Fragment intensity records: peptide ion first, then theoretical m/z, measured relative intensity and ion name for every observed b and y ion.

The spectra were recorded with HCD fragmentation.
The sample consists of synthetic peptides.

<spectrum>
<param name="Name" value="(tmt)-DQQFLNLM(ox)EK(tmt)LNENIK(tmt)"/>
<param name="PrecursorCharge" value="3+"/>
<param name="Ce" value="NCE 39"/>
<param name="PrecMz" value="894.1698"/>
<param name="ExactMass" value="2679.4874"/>
<peak_mz>345.197 376.276 473.256 489.360 601.314 603.403 658.919 723.440 732.445 748.383 846.488 853.500 861.467 959.572 975.510 1088.594</peak_mz>
<h>97 100 46 30 78 44 29 17 22 67 39 4 56 23 46 19</h>
<label>"b1" "y1" "b2" "y2" "b3" "y3" "y7 2+" "y8 2+" "y4" "b4" "y5" "y10 2+" "b5" "y6" "b6" "b7"</label>
</spectrum>

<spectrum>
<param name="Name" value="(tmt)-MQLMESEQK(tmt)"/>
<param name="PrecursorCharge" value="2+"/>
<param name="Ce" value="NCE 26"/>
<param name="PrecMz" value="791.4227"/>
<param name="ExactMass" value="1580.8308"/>
<peak_mz>361.211 376.276 489.269 504.334 602.353 633.377 720.409 733.394 849.452 862.436 949.468 980.492 1078.511 1093.576 1206.570 1221.635</peak_mz>
<h>85 63 100 64 71 23 85 57 61 75 18 88 53 64 38 66</h>
<label>"b1" "y1" "b2" "y2" "b3" "y3" "y4" "b4" "y5" "b5" "b6" "y6" "b7" "y7" "b8" "y8"</label>
</spectrum>

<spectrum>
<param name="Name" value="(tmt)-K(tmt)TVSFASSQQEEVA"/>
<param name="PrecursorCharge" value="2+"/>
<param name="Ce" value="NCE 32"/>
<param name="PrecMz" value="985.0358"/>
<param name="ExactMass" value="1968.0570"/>
<peak_mz>189.123 575.267 587.428 590.361 633.877 688.476 697.906 761.935 787.544 826.456 874.576 890.978 940.512 1021.645 1092.682 1179.714 1266.746 1394.804 1522.863</peak_mz>
<h>5 2 12 20 17 6 45 69 12 86 10 100 19 10 16 11 8 10 2</h>
<label>"y2" "y5" "b1" "b7 2+" "b8 2+" "b2" "b9 2+" "b10 2+" "b3" "b11 2+" "b4" "b12 2+" "b13 2+" "b5" "b6" "b7" "b8" "b9" "b10"</label>
</spectrum>